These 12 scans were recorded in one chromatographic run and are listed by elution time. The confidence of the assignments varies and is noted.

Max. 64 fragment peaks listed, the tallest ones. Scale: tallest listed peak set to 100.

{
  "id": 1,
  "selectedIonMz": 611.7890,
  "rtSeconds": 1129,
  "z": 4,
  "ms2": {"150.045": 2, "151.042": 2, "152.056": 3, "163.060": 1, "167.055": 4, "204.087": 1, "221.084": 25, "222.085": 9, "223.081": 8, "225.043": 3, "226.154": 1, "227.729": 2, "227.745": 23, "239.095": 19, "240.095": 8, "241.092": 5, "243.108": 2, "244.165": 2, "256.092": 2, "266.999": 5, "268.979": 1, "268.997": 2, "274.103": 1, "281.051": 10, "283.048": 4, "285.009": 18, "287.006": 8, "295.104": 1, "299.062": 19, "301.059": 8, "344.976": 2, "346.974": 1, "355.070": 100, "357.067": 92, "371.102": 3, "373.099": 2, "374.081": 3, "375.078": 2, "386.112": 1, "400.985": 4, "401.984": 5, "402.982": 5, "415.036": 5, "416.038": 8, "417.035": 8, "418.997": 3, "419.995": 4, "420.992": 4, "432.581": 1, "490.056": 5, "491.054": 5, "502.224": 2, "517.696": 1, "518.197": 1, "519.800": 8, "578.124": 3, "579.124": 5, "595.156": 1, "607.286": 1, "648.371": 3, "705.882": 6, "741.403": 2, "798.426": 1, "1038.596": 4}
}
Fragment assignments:
ion	m/z
y2	244.17
y9	1038.60
y9²⁺	519.80
y12²⁺	648.37
y12³⁺	432.58
y13²⁺	705.88
y14²⁺	741.40
y15²⁺	798.43
y2-H2O	226.15
b4-H2O	386.11
prec-H2O⁴⁺	607.29
Best hit: EGGC(+57.02)STEQNADASVPENTKPKPK 0.90

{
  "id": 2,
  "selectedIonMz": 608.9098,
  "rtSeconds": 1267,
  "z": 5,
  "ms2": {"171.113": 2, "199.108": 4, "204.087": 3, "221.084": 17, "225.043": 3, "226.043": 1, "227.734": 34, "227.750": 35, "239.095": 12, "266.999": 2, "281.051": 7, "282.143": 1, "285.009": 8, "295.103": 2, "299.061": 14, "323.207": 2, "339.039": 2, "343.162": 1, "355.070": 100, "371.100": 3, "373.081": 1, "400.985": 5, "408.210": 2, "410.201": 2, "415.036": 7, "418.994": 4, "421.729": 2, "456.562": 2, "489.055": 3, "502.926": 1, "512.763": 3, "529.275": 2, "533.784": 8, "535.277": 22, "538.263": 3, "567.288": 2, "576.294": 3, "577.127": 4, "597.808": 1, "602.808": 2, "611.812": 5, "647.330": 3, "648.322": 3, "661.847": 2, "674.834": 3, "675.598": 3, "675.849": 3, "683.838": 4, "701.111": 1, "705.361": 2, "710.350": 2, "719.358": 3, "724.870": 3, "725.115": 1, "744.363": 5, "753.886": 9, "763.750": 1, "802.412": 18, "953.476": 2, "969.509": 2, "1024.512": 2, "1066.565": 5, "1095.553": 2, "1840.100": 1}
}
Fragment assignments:
ion	m/z
y6	744.36
y8	969.51
y9	1066.57
y9²⁺	533.78
y10²⁺	597.81
y11²⁺	661.85
y12²⁺	705.36
y13²⁺	753.89
y13³⁺	502.93
y14²⁺	802.41
y14³⁺	535.28
b4	343.16
b14²⁺	648.32
b15²⁺	683.84
b16²⁺	719.36
b15-H2O²⁺	674.83
b16-H2O²⁺	710.35
internal PPS	282.14
internal PPK	323.21
internal PPSQ	410.20
internal PPSQQ	538.26
Best hit: GSPTPSGTRPTAGQAAPPSQQPPKPQEQSR 0.90

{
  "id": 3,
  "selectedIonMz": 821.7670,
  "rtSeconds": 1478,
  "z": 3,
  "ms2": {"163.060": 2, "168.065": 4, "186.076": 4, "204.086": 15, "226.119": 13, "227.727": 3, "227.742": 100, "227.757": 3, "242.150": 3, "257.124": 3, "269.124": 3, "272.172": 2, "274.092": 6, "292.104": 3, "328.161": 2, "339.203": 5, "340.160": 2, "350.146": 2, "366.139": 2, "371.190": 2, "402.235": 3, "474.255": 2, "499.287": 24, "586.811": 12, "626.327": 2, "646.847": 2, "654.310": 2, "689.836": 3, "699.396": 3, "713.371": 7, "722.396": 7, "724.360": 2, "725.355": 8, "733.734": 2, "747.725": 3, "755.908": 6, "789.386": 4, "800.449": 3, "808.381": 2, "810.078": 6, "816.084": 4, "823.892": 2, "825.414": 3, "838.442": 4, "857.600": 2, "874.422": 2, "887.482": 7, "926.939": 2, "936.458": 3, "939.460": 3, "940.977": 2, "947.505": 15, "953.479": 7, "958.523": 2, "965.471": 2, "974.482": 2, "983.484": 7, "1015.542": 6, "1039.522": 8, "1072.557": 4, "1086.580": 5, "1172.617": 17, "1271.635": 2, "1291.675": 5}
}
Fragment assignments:
ion	m/z
y2	272.17
y6	722.40
y8	947.51
y8²⁺	474.26
y10	1172.62
y10²⁺	586.81
y13²⁺	755.91
b2	242.15
b5	626.33
b7	825.41
b8	953.48
b11	1291.68
b8-NH3	936.46
prec-NH3³⁺	816.08
internal QQA	328.16
internal QPL	339.20
Best hit: LQQQQAQQPLQPQPQPQPQPR 0.90
Likely co-fragmented peptide: KTGSPGGPGVGGSPGGGAAGASTSLPPSAK, charge 3, m/z 822.08; its peaks: y4 402.24, y5 499.29, y8 800.45, b10 838.44, y9 887.48, y10 958.52, y11 1015.54, b13 1039.52, y12 1086.58

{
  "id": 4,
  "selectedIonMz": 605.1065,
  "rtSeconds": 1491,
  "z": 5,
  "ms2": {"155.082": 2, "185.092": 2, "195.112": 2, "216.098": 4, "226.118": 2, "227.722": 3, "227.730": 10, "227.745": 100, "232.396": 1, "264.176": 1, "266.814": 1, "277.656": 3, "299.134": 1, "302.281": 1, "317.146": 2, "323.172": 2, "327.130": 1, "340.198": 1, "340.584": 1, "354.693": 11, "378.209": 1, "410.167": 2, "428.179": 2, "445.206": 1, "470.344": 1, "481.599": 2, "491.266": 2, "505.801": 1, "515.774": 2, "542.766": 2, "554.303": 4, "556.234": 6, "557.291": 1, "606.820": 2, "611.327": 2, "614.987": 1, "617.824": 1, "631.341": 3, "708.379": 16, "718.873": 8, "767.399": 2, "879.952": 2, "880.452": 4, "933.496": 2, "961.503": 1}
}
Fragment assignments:
ion	m/z
y5	554.30
y5²⁺	277.66
y6	611.33
y7	708.38
y7²⁺	354.69
y9	933.50
y10²⁺	515.77
b4	428.18
b5	556.23
b4-H2O	410.17
a2	185.09
internal PAG	226.12
internal TSQ-H2O	299.13
internal TSQ	317.15
internal PPQ	323.17
internal TSQQ	445.21
Best hit: (-17.03)-QTSQQPAGPPAQQRPPPQGGPPQPGPGPQR 0.60; other 0.40

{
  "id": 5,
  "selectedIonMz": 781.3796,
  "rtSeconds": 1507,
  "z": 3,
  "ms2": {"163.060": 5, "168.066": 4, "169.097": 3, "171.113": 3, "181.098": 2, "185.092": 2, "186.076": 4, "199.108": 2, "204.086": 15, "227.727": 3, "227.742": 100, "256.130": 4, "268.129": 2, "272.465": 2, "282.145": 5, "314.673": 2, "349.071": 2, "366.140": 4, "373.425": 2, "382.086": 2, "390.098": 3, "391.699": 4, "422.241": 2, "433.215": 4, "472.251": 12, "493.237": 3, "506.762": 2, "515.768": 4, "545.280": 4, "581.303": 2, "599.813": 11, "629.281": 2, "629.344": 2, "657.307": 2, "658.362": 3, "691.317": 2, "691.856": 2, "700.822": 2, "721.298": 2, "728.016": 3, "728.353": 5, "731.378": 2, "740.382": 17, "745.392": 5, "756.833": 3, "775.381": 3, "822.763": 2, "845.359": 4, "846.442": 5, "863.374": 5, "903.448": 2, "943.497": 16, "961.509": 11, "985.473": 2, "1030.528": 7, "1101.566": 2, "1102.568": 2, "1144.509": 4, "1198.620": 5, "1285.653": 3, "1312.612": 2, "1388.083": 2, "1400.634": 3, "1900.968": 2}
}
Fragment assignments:
ion	m/z
y5	545.28
y6	658.36
y7	745.39
y8	846.44
y9	943.50
y9²⁺	472.25
y10	1030.53
y10²⁺	515.77
y11	1101.57
y12	1198.62
y12²⁺	599.81
y13	1285.65
y14²⁺	691.86
y15²⁺	740.38
b10	863.37
b13	1144.51
b15	1312.61
y10-H2O²⁺	506.76
y15-H2O²⁺	731.38
b10-H2O	845.36
prec-H2O³⁺	775.38
internal SPA	256.13
internal SPP	282.15
y11 13C	1102.57
Best hit: AAPTSSSSSSPPSPASPTSLNQGAR 0.90

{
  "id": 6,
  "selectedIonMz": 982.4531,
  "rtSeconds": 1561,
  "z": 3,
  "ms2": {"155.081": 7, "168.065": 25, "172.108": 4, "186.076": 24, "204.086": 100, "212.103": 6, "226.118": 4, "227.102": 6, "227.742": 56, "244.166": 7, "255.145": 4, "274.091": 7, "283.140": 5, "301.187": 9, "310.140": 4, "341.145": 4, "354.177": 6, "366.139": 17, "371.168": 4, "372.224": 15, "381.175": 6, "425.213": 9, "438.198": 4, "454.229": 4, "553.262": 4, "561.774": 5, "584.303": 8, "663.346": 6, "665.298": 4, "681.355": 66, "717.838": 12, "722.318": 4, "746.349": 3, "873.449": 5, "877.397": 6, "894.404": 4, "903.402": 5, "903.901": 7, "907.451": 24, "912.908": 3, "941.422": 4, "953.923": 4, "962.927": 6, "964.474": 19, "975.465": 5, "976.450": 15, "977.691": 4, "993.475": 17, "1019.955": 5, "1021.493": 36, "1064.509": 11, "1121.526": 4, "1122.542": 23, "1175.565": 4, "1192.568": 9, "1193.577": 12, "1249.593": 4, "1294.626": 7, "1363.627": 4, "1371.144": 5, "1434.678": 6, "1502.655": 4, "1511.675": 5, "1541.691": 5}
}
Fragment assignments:
ion	m/z
y2	244.17
y3	301.19
y4	372.22
y6	584.30
y7	681.36
y9	907.45
y9²⁺	454.23
y10	964.47
y11	1021.49
y12	1122.54
y12²⁺	561.77
y13	1193.58
y14	1294.63
y16	1511.68
y19²⁺	877.40
y20²⁺	912.91
y21²⁺	941.42
b2	155.08
b3	212.10
b4	283.14
b5	354.18
b6	425.21
b13	894.40
b14	993.48
b15	1064.51
b16	1121.53
b17	1192.57
b18	1249.59
b19	1363.63
b20	1434.68
y7-H2O	663.35
y12-NH3²⁺	553.26
y13-H2O	1175.57
y20-H2O²⁺	903.90
b10-H2O	665.30
b11-H2O	722.32
b14-H2O	975.47
a4	255.15
prec-H2O³⁺	976.45
internal PGA	226.12
internal PE	227.10
internal PPD	310.14
internal GGPE	341.15
internal GPEP	381.18
internal PPDAG	438.20
Best hit: GPGAAAGGGSGPGVAGAGNAGC(+57.02)TATGGPEPPDAGPK 0.99

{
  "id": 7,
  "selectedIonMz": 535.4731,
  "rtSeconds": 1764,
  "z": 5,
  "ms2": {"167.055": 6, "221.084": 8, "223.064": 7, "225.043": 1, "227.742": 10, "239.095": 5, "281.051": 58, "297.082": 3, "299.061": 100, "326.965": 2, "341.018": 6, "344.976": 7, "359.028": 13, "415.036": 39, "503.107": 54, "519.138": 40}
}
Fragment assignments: -
Best hit: APAPAAPAAEPQAEAPVASSEQSVAVKE 0.60; other 0.40

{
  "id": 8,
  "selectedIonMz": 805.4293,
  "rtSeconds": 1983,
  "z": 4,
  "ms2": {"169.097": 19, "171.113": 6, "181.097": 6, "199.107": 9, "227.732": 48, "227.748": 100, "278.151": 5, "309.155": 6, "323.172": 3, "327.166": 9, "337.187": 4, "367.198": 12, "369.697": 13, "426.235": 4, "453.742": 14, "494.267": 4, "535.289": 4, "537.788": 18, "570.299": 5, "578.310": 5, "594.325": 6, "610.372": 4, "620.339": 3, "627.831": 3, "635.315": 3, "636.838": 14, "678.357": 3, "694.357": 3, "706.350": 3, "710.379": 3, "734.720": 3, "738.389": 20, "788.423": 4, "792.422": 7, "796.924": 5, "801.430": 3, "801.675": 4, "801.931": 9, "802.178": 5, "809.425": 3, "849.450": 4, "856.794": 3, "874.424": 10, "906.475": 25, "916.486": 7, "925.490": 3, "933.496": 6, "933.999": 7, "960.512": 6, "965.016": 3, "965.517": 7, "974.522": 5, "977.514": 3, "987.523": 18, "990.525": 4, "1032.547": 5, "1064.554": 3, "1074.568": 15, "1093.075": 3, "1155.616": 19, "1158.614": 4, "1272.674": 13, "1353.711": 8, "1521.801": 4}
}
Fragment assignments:
ion	m/z
y6	570.30
y8	738.39
y8²⁺	369.70
y9	809.43
y10	906.48
y10²⁺	453.74
y11	977.51
y12	1074.57
y12²⁺	537.79
y14	1272.67
y14²⁺	636.84
y18²⁺	849.45
y20²⁺	933.50
y22²⁺	1032.55
b2	169.10
b7	620.34
b9	788.42
b10	916.49
b11	987.52
b13	1155.62
b15	1353.71
b17	1521.80
y14-H2O²⁺	627.83
internal PT-CO	171.11
internal PT-H2O	181.10
internal PT	199.11
internal GPGP	309.16
internal PTQ	327.17
internal APAP	337.19
internal PAPT	367.20
internal PTQV	426.24
internal PAPTPA	535.29
internal PAPTQV	594.33
y20²⁺ 13C	934.00
Best hit: APLPPSGPAQAPAPTPAPTQVPTPAPAPASGPGPR 0.90

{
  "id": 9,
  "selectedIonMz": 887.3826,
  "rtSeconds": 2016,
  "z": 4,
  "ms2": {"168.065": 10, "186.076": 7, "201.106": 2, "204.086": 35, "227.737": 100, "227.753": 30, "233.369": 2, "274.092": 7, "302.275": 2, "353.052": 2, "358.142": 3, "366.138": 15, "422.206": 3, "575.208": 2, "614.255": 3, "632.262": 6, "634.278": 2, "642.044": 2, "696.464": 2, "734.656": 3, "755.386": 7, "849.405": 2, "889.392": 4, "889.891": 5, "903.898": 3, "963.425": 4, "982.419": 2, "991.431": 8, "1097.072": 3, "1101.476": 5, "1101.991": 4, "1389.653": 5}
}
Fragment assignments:
ion	m/z
y4	422.21
y7	755.39
y13	1389.65
y17²⁺	889.39
y19²⁺	991.43
y21²⁺	1101.48
y21³⁺	734.66
b7	632.26
y19-H2O²⁺	982.42
b7-H2O	614.26
y17²⁺ 13C	889.89
Best hit: QGSGSSQPMEVQEGYGFGTDDPYSSAEPHVSGMK 0.60; other 0.40

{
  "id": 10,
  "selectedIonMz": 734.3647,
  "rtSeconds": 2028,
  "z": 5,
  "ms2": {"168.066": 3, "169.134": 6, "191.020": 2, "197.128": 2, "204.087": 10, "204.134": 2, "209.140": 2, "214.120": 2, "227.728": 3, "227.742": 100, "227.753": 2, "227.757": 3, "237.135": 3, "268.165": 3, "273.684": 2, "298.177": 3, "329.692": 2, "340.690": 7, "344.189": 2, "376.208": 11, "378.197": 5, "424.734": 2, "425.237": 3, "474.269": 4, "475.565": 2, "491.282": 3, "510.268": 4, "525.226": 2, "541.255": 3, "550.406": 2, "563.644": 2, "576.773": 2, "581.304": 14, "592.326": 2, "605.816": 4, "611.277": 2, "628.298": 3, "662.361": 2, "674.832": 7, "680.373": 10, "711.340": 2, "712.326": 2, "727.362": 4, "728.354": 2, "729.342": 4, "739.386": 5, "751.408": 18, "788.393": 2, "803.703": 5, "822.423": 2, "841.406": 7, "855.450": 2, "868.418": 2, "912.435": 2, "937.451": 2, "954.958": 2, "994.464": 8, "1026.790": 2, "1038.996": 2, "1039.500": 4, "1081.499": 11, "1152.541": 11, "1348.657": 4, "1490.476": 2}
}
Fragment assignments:
ion	m/z
y2	204.13
y4	378.20
y5	491.28
y6	592.33
y8	822.42
y9	937.45
y10	994.46
y11	1081.50
y11²⁺	541.26
y12	1152.54
y12²⁺	576.77
y14	1348.66
y14²⁺	674.83
y20²⁺	954.96
y22²⁺	1039.00
b2	237.14
b5	510.27
b6	581.30
b7	680.37
b7²⁺	340.69
b8	751.41
b8²⁺	376.21
b9²⁺	424.73
b10²⁺	474.27
b15²⁺	739.39
b7-H2O	662.36
a2	209.14
internal PV-CO	169.13
internal PV	197.13
internal NV	214.12
internal VAP	268.17
internal PVT	298.18
internal PVTSEN	628.30
b9²⁺ 13C	425.24
y22²⁺ 13C	1039.50
Best hit: HVSSVAVAPVTSENVNPASSGITDPVASGDTETLSSGK 0.99

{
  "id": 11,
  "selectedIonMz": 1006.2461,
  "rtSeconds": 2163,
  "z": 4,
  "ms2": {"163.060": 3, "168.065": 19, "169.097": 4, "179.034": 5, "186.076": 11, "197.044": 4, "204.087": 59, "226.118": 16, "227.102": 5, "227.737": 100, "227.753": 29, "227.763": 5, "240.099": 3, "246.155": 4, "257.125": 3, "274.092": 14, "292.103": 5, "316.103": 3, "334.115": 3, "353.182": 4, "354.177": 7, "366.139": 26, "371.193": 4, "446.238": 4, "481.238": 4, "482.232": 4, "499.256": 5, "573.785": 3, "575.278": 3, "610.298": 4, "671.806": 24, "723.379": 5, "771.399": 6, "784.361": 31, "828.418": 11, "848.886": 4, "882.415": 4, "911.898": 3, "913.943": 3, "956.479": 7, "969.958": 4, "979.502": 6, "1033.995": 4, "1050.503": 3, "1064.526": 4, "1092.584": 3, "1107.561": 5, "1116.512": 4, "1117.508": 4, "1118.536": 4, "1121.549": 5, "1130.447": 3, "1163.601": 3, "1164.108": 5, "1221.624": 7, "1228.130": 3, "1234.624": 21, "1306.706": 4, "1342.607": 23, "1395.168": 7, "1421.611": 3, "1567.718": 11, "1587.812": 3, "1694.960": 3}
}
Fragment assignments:
ion	m/z
y2	246.16
y4	446.24
y5	575.28
y7	771.40
y8	828.42
y9	956.48
y10	1116.51
y12	1342.61
y12²⁺	671.81
y14	1567.72
y14²⁺	784.36
y15²⁺	848.89
b11	1064.53
b12	1121.55
b13	1234.62
b16	1587.81
internal QLE-H2O	353.18
internal PQQ	354.18
internal QLE	371.19
internal PQQQQ	610.30
internal PQQQQL	723.38
y10 13C	1117.51
Best hit: IAPAPTPTDAEGLPQQQQLQQLEPQPEC(+57.02)QGPVEAEAR 0.90

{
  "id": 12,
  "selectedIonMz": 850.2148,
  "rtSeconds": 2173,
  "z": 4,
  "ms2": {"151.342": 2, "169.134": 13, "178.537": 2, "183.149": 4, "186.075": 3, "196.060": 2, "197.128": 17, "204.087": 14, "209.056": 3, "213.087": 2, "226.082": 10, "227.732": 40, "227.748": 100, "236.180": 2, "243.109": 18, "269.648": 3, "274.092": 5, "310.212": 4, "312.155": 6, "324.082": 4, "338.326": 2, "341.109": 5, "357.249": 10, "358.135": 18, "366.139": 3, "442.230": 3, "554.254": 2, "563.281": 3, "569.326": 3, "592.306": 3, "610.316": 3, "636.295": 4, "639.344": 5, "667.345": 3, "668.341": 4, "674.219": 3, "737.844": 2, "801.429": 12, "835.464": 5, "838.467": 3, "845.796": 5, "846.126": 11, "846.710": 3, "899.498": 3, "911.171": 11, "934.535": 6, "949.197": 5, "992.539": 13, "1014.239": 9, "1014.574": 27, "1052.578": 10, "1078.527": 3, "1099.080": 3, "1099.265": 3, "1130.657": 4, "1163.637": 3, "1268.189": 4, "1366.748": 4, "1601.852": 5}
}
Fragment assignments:
ion	m/z
y3	357.25
y5	569.33
y8	838.47
y10	992.54
y16	1601.85
y16²⁺	801.43
y22²⁺	1099.08
y25²⁺	1268.19
y25³⁺	845.80
y27³⁺	911.17
y30³⁺	1014.24
y31³⁺	1052.58
b2	243.11
b3	358.14
b5	554.25
b6	667.35
b2-NH3	226.08
b3-NH3	341.11
a6	639.34
internal PVI	310.21
internal DPV	312.16
internal PTKD	442.23
internal PAPTKD	610.32
y25³⁺ 13C	846.13
y30³⁺ 13C	1014.57
Best hit: NQDPVIPVPLKGQDPVVPAPTKDPGPTAPDPLK 0.90

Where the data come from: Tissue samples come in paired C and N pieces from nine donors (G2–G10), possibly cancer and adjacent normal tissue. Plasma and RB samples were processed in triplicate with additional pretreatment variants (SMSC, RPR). The enzyme used for digestion was trypsin. Tandem mass spectra were obtained by HCD.